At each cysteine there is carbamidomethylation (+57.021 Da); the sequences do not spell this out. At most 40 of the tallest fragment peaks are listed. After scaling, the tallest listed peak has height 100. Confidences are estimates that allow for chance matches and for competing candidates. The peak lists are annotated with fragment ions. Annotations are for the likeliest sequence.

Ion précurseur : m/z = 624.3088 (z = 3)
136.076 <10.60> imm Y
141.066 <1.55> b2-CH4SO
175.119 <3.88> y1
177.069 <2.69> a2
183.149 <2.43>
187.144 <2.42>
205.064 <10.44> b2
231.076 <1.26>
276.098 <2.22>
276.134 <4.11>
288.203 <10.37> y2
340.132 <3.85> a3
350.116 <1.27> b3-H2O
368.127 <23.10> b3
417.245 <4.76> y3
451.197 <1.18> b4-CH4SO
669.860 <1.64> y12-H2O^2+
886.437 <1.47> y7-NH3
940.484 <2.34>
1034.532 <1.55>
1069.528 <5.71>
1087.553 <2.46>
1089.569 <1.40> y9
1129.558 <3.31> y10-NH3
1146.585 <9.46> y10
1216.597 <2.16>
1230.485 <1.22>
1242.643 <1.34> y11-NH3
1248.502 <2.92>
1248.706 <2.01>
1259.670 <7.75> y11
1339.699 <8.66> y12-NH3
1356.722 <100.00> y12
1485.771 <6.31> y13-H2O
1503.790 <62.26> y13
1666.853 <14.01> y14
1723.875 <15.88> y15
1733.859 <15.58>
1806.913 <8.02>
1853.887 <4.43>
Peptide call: M[Oxidation]GYFPLGSVTNRDELR, secure
Chemical formula: C81H127N23O26S
Calculated mass: 1869.9043 Da
Error: +0.1 ppm
Intensity explained: 83%
Backbone bonds with an ion: 10 of 15
Organism: Candidatus Nitrosocaldus
Precursor neutral mass: 1869.905 Da
Residues the ladder does not order: S8-D13

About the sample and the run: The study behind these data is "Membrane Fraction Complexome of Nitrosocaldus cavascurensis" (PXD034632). The sample was obtained from Candidatus Nitrosocaldus cavascurensis. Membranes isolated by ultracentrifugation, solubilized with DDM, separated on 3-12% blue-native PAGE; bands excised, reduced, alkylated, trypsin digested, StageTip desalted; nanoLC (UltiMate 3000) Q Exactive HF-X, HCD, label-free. Sample details: material: cell membrane fraction; medium: freshwater medium with 1 mM ammonium chloride and 1 mM pyruvate; setting: bioreactor batch culture at 68 °C, pH 7.0; extract: n-dodecyl-beta-D-maltoside solubilized membrane proteins, blue-native PAGE gel bands. Protein cleavage by trypsin. The peak lists were processed by MaxQuant, which moves fragments of known charge to their 1+ m/z.